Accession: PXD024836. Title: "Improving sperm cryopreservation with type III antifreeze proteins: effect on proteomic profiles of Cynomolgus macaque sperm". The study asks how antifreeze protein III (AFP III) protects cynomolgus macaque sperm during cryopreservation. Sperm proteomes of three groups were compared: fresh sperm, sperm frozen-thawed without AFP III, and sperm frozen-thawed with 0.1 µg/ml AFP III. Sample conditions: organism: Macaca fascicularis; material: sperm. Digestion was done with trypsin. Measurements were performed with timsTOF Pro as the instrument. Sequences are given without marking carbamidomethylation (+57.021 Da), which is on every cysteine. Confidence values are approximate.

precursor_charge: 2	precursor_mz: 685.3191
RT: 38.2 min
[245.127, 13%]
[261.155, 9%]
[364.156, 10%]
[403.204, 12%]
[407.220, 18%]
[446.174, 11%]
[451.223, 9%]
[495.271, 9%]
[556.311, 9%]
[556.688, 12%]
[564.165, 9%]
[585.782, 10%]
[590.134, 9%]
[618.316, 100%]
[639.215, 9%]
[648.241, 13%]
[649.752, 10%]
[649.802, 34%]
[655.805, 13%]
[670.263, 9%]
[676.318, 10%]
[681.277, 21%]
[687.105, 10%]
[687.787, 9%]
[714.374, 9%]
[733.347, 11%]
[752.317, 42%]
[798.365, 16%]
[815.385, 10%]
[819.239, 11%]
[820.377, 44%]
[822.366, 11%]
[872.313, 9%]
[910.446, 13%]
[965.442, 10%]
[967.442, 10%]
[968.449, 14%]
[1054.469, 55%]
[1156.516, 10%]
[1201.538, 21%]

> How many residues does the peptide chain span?
12 residues long.

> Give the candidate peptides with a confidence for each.
  APFSFSDPNPYK (99%)

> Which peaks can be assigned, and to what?
| m/z | ion |
|---|---|
| 618.316 | y5 |
| 1054.469 | y9 |
| 820.377 | y7 |
| 752.317 | b7 |
| 649.802 | y11^2 |
| 1201.538 | y10 |
| 681.277 | internal PFSFSD |
| 407.220 | y3 |
| 245.127 | internal PF |
| 733.347 | y6 |
| 967.442 | y8 |
| 676.318 | prec-18^2 |

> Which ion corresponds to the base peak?
m/z 618.316, ion y5, the last 5 residues (PNPYK), charge 1+.

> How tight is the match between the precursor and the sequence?
Calculated m/z: 685.3248; error: -8.3 ppm.

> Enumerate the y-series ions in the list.
y3, y5, y6, y7, y8, y9, y10 and y11.

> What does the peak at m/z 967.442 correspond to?
m/z 967.442 is labelled y8, which refers to the last 8 residues (FSDPNPYK), charge 1+.